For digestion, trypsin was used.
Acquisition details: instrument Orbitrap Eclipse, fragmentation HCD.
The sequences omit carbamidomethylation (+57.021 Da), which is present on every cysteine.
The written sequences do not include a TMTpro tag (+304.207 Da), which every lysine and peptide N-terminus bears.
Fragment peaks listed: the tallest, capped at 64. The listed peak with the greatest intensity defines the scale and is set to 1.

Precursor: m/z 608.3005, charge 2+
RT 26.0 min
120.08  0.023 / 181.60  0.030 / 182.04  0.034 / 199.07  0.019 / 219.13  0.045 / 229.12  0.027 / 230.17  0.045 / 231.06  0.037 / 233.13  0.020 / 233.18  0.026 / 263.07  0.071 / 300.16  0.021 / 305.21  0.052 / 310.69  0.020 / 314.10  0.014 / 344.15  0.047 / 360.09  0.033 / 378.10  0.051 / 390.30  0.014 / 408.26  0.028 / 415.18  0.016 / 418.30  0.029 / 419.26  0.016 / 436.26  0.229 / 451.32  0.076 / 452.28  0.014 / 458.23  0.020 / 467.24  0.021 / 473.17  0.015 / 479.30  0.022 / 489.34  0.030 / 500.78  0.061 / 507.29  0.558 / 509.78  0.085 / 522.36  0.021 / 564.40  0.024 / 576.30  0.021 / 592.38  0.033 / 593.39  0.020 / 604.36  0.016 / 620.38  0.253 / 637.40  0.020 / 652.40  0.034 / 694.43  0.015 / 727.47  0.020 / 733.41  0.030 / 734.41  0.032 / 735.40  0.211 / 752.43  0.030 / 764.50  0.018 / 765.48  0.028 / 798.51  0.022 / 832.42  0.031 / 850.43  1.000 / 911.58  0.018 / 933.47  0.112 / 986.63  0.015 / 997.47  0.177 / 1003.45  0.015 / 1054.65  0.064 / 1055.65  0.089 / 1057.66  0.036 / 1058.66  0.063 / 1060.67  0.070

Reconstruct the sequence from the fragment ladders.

The precursor appears at m/z 608.3005 with charge 2+; its neutral mass is 1214.586 Da.

b ions: N-terminus first, starting mass one proton (1.007):
b1 436.26: +435.25 = M with the terminal +304.21
b2 507.29: +71.03 = A
b3 620.38: +113.09 = L/I
b4 735.40: +115.02 = D
b5 850.43: +115.03 = D
b6 997.47: +147.04 = M(+15.99)
Gap from the last b ion to MH+ - H2O: 200.11 = a gap, perhaps L/I + S, or T + V

Combined: MALDDM[+15.9949](200.11 Da). These steps give only the mass of each gap. Mass does not tell L from I, so L stands for either.

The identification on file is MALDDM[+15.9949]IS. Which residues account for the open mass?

Gap 200.11 -> IS (200.116)
The whole peptide comes to 1214.585 Da, against 1214.586 measured.

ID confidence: 0.99
Annotated peaks:
219.13 → y2
229.12 → internal LD
231.06 → internal DD
263.07 → internal DM[+15.9949]
300.16 → internal ALD
305.21 → cleaved tag
344.15 → internal LDD
378.10 → internal DDM[+15.9949]
408.26 → a1
415.18 → internal ALDD
436.26 → b1
479.30 → a2
507.29 → b2
576.30 → precursor-CH4SO++
592.38 → a3
620.38 → b3
735.40 → b4
832.42 → b5-H2O
850.43 → b5
933.47 → b6-CH4SO
997.47 → b6